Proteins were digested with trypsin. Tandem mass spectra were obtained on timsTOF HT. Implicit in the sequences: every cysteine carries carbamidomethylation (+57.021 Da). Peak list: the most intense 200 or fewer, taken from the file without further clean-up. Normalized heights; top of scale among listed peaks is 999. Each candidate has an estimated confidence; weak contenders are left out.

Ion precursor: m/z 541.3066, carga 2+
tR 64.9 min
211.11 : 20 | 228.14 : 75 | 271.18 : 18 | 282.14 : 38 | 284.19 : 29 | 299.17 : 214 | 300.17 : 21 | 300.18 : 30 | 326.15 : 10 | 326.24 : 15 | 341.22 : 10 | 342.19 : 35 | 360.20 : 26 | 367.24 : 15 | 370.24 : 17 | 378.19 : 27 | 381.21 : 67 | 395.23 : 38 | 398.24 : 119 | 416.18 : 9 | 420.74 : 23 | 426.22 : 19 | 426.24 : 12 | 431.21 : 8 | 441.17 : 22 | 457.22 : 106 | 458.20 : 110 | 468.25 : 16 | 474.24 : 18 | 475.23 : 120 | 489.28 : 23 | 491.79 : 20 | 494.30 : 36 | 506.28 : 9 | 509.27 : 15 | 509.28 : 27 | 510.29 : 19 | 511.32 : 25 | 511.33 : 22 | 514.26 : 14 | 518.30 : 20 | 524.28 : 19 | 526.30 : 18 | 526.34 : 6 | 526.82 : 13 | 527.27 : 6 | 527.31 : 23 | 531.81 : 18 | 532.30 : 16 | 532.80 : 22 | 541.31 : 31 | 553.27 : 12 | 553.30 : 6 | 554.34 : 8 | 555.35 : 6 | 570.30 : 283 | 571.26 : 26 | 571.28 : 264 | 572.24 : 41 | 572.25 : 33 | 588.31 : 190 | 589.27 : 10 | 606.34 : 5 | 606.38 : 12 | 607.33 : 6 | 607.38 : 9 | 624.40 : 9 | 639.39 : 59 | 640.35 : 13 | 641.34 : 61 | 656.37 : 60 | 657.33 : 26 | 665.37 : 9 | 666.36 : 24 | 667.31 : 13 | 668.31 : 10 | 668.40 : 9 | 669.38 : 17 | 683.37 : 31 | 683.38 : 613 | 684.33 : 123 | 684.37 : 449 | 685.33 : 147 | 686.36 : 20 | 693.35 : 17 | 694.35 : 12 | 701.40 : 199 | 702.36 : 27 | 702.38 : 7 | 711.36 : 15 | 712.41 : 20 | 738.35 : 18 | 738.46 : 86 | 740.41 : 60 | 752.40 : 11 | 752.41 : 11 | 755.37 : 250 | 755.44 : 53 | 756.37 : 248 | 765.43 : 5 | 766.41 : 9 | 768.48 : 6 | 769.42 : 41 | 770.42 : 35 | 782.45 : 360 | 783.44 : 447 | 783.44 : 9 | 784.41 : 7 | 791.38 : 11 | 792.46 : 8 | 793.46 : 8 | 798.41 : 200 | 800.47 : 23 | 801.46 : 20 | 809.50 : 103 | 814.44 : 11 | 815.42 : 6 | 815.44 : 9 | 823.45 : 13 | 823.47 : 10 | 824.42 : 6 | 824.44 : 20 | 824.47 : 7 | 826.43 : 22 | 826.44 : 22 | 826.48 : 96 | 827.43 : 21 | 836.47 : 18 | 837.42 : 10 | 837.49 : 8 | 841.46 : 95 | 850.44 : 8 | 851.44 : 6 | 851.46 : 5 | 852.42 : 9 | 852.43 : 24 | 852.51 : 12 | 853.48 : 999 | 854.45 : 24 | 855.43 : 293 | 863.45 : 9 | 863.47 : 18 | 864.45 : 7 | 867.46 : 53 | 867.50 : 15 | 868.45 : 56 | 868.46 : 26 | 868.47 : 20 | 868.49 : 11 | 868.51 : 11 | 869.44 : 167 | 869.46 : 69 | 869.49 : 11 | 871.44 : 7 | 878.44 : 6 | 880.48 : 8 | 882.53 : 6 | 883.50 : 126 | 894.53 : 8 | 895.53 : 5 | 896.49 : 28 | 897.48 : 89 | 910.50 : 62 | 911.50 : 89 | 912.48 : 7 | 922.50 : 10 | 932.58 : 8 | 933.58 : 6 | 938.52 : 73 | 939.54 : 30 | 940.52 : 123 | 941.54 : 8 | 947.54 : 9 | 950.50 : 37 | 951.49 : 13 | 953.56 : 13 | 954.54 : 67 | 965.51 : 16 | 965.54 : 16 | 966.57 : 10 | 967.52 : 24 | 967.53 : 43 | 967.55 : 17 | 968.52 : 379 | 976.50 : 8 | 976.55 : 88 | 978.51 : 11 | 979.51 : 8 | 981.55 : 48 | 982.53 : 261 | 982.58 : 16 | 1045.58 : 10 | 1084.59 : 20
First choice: no reliable match